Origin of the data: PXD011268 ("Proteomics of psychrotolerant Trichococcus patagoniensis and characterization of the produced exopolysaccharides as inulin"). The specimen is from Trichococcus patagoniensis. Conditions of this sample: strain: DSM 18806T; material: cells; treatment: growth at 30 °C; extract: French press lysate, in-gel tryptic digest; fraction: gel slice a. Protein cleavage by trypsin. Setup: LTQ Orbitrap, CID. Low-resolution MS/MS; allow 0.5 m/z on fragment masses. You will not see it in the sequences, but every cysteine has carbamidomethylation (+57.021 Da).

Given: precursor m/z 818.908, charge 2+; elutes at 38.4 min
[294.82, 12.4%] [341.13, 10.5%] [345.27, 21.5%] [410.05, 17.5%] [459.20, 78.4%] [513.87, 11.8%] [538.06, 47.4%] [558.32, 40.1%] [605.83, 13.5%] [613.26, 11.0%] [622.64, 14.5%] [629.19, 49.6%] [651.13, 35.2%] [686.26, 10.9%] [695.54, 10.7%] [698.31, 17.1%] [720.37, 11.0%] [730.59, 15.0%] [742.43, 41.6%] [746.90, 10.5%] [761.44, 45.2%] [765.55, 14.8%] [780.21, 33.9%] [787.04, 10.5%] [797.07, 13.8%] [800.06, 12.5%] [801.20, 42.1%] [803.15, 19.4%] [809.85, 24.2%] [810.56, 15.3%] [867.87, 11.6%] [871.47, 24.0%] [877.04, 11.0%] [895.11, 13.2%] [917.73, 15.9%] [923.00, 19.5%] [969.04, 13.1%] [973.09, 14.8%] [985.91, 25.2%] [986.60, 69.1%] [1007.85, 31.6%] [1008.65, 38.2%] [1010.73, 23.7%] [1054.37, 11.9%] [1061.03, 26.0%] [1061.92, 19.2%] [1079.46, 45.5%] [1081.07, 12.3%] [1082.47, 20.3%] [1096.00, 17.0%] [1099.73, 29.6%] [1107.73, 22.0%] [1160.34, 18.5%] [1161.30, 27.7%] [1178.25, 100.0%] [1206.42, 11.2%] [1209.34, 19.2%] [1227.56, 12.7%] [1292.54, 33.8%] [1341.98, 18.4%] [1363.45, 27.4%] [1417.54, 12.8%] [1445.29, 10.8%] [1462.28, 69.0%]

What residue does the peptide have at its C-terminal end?
R = arginine.

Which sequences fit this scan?
M(+15.99)FDQIDELAVNAVR (confidence 99%)

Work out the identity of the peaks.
{"y(3)": 345.27, "b(3)": 410.05, "y(4)": 459.20, "b(4)": 538.06, "y(5)": 558.32, "y(6)": 629.19, "b(5)": 651.13, "y(7)": 742.43, "precursor-18^2": 809.85, "y(8)": 871.47, "b(7)": 895.11, "y(9)": 986.60, "b(9)": 1079.46, "y(10)-17": 1082.47, "y(10)": 1099.73, "b(10)-18": 1160.34, "y(11)": 1227.56, "b(11)": 1292.54, "b(12)": 1363.45}

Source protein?
Transketolase (C8U37_12017, A0A2T5ID67), residues 1 to 14.

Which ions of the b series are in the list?
b3, b4, b5, b7, b9, b11 and b12.

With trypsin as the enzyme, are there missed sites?
The peptide contains none.

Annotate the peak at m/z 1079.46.
The signal at m/z 1079.46 is annotated b(9): the first 9 residues (MFDQIDELA), charge 1+.